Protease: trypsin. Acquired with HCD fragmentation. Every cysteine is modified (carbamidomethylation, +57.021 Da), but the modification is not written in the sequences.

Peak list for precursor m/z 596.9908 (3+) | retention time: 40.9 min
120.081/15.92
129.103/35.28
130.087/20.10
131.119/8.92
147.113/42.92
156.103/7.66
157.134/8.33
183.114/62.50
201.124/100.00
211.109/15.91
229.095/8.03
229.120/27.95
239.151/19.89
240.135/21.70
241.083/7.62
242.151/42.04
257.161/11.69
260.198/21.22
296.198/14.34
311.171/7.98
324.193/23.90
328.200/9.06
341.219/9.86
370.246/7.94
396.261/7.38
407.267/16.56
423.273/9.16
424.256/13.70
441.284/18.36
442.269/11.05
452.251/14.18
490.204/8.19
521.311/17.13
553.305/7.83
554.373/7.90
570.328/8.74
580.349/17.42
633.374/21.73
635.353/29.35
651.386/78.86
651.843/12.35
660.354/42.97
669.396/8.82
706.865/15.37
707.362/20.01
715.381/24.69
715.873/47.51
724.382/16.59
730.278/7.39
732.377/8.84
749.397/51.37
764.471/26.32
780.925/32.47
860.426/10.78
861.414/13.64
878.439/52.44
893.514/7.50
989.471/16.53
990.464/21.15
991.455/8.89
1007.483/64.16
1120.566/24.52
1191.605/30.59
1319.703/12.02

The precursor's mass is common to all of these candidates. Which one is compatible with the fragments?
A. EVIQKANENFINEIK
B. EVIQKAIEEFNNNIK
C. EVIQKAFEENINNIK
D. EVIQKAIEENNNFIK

D

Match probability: 99%
Fragment assignments: 120.081 immonium F | 129.103 y1-H2O | 130.087 y1-NH3 | 147.113 y1 | 201.124 a2 | 211.109 b2-H2O | 229.095 int. NN | 229.120 b2 | 242.151 int. IQ | 257.161 int. QK | 260.198 y2 | 324.193 b3-H2O | 328.200 int. QKA | 341.219 int. VIQ | 370.246 int. IQK | 407.267 y3 | 441.284 int. IQKA | 442.269 int. KAIE | 452.251 b4-H2O | 490.204 int. NNNF | 521.311 y4 | 580.349 b5-H2O | 635.353 y5 | 651.386 b6-H2O | 651.843 y11-NH3^2 | 660.354 y11^2 | 669.396 b6 | 715.381 y12-H2O^2 | 715.873 y12-NH3^2 | 724.382 y12^2 | 732.377 y6-NH3 | 749.397 y6 | 764.471 b7-H2O | 780.925 y13^2 | 860.426 y7-H2O | 861.414 y7-NH3 | 878.439 y7 | 893.514 b8-H2O | 989.471 y8-H2O | 990.464 y8-NH3 | 1007.483 y8 | 1120.566 y9 | 1191.605 y10 | 1319.703 y11